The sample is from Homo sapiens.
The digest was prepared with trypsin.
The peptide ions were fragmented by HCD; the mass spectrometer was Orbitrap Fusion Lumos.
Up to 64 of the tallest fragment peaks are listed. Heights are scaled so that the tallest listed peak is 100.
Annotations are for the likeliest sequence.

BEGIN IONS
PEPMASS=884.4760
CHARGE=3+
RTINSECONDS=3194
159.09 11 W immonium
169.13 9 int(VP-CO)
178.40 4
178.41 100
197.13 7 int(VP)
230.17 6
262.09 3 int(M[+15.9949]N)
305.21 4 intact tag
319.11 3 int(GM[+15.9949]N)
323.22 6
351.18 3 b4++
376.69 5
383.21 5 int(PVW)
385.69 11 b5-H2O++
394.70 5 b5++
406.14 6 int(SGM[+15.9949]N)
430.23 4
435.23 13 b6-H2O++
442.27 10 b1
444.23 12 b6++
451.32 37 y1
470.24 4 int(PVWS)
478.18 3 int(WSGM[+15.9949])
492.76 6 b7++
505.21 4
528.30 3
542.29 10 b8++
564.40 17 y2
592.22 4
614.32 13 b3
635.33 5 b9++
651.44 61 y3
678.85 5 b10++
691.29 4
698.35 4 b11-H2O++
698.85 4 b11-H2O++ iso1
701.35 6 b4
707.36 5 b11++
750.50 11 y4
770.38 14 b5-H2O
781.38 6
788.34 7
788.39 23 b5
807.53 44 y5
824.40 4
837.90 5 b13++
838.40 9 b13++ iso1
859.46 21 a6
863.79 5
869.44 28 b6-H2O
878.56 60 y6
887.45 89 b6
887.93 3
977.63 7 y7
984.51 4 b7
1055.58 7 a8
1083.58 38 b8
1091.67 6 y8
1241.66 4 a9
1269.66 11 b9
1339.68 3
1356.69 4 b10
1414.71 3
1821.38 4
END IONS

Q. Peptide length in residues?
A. A total of 20 residues.

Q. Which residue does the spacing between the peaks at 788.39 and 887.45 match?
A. They sit 99.06 apart, and that matches valine (V) (residue mass 99.07).

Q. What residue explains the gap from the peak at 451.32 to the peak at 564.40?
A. The gap comes to 113.08. The residue that fits is leucine or isoleucine (L/I), residue mass 113.08.

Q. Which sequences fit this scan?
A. [+304.2071]-HGDSSVPVWSGM[+15.9949]NVAGVSLK[+304.2071]
Match probability: 99%

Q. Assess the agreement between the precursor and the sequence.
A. Error in ppm: +1.0 (calculated m/z 884.4751).